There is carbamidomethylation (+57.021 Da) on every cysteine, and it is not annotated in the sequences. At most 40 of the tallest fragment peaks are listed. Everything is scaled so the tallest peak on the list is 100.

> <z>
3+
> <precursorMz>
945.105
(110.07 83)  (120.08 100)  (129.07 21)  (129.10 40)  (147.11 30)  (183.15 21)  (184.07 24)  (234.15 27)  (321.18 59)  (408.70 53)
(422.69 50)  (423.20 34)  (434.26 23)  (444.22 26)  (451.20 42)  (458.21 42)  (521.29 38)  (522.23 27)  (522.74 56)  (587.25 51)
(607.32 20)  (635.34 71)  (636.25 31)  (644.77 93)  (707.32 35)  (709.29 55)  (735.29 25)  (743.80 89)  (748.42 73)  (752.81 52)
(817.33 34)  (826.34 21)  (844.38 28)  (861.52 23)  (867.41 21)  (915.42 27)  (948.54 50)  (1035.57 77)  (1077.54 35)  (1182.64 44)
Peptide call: GAANHAANHAEEDESFFSSILNSLSSK (confidence 99%)
PTMs: none | Formula: C120H181N35O45 | Monoisotopic mass: 2832.2951 Da | Cleavages seen: 20 of 26 | Precursor neutral mass: 2832.293 Da
Assignments: 120.08 imm F | 644.77 b13++ | 743.80 b15-H2O++ | 110.07 imm H | 1035.57 y10+ | 748.42 y7+ | 635.34 y6+ | 321.18 y3+ | 522.74 b11++ | 709.29 b14++ | 752.81 b15++ | 587.25 b12++ | 948.54 y9+ | 422.69 b9++ | 1182.64 y11+ | 451.20 b5+ | 458.21 b10++ | 129.10 y1-H2O+ | 521.29 y5+ | 707.32 b8+ | 817.33 b16-H2O++ | 636.25 b13-NH3++ | 147.11 y1+ | 844.38 b9+ | 915.42 b10+ | 234.15 y2+ | 434.26 y4+ | 129.07 b2+ | 826.34 b16++

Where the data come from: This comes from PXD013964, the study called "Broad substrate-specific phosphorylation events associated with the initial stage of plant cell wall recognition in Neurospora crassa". Source organism: Neurospora crassa. Proteins were cut into peptides with trypsin. Acquired on Q Exactive.